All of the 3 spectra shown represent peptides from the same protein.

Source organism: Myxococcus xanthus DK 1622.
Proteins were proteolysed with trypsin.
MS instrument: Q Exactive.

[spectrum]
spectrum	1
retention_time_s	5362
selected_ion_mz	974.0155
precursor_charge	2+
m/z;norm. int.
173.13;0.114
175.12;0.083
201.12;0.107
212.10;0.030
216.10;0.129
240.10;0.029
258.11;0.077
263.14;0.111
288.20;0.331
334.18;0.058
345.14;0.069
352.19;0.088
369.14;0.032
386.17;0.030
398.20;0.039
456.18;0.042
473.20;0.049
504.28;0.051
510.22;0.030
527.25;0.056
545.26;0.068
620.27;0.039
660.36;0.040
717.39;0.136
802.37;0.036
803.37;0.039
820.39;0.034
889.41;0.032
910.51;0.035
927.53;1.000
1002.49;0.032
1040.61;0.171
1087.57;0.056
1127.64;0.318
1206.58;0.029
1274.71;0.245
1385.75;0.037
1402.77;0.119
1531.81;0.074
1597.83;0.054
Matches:
#1 SLSQEQFSLPLGGVTDLR, firm
What each peak is:
| m/z | ion |
|---|---|
| 173.13 | a2 |
| 175.12 | y1 |
| 201.12 | b2 |
| 216.10 | internal SQ |
| 240.10 | internal QE-H2O |
| 258.11 | internal QE |
| 288.20 | y2 |
| 345.14 | internal SQE |
| 386.17 | internal QEQ |
| 398.20 | b4-H2O |
| 473.20 | internal SQEQ |
| 504.28 | y4 |
| 527.25 | b5-H2O |
| 545.26 | b5 |
| 660.36 | y6 |
| 717.39 | y7 |
| 802.37 | b7-H2O |
| 820.39 | b7 |
| 889.41 | b8-H2O |
| 910.51 | y9-NH3 |
| 927.53 | y9 |
| 1002.49 | b9-H2O |
| 1040.61 | y10 |
| 1127.64 | y11 |
| 1274.71 | y12 |
| 1385.75 | y13-NH3 |
| 1402.77 | y13 |
| 1531.81 | y14 |

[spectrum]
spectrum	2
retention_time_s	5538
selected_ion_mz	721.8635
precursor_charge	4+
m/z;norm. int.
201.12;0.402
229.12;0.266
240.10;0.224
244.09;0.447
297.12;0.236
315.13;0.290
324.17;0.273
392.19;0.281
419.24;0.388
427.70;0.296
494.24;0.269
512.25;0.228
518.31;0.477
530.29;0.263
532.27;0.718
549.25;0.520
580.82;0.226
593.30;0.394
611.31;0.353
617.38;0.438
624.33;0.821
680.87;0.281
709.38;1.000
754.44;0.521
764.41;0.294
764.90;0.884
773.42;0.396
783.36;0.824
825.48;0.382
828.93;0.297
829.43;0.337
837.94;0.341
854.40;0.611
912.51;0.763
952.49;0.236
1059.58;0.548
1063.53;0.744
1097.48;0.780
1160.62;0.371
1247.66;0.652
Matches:
#1 SVHSTVGDAQDLEQGLSTFSAHVVMLR, firm
What each peak is:
| m/z | ion |
|---|---|
| 201.12 | internal TV |
| 229.12 | internal DL |
| 244.09 | internal QD |
| 315.13 | internal DAQ |
| 324.17 | b3 |
| 392.19 | b8²⁺ |
| 419.24 | y3 |
| 427.70 | b9²⁺ |
| 494.24 | b5-H2O |
| 512.25 | b5 |
| 518.31 | y4 |
| 530.29 | y9²⁺ |
| 549.25 | b11²⁺ |
| 580.82 | y10²⁺ |
| 593.30 | b6-H2O |
| 611.31 | b6 |
| 617.38 | y5 |
| 624.33 | y11²⁺ |
| 680.87 | y12²⁺ |
| 709.38 | y13²⁺ |
| 754.44 | y6 |
| 764.41 | y14-H2O²⁺ |
| 764.90 | y14-NH3²⁺ |
| 773.42 | y14²⁺ |
| 783.36 | b8 |
| 825.48 | y7 |
| 828.93 | y15-H2O²⁺ |
| 829.43 | y15-NH3²⁺ |
| 837.94 | y15²⁺ |
| 854.40 | b9 |
| 912.51 | y8 |
| 1059.58 | y9 |
| 1097.48 | b11 |
| 1160.62 | y10 |
| 1247.66 | y11 |

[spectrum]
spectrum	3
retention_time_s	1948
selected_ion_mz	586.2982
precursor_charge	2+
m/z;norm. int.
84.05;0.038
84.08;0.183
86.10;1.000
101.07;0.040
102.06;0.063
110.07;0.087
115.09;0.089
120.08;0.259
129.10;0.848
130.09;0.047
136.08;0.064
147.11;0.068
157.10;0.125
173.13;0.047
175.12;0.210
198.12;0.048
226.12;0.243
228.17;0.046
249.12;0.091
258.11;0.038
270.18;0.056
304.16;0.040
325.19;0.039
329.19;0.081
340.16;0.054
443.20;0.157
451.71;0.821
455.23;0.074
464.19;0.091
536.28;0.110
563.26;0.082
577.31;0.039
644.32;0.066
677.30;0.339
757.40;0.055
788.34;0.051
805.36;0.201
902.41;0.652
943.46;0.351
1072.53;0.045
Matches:
#1 VGLPQNVC[Carbamidomethyl]ER, firm
What each peak is:
| m/z | ion |
|---|---|
| 84.05 | E-H2O immonium |
| 86.10 | L/I immonium |
| 101.07 | Q immonium |
| 102.06 | E immonium |
| 129.10 | a2 |
| 157.10 | b2 |
| 175.12 | y1 |
| 198.12 | internal PQ-CO |
| 226.12 | internal PQ |
| 270.18 | b3 |
| 304.16 | y2 |
| 340.16 | internal PQN |
| 443.20 | y7-NH3²⁺ |
| 451.71 | y7²⁺ |
| 464.19 | y3 |
| 563.26 | y4 |
| 677.30 | y5 |
| 788.34 | y6-NH3 |
| 805.36 | y6 |
| 902.41 | y7 |
| 1072.53 | y9 |
Likely interfering peptide: VKGELWEGPR [z=2] - b2 228.17, y3 329.19, y5 644.32, y6 757.40, y8 943.46

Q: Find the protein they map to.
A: Endonuclease MutS2 (mutS2, Q1D4Q8).

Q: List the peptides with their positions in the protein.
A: SLSQEQFSLPLGGVTDLR (59-76), SVHSTVGDAQDLEQGLSTFSAHVVMLR (377-403), VGLPQNVCER (501-510).

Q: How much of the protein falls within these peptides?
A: 55 of its 801 residues (7%).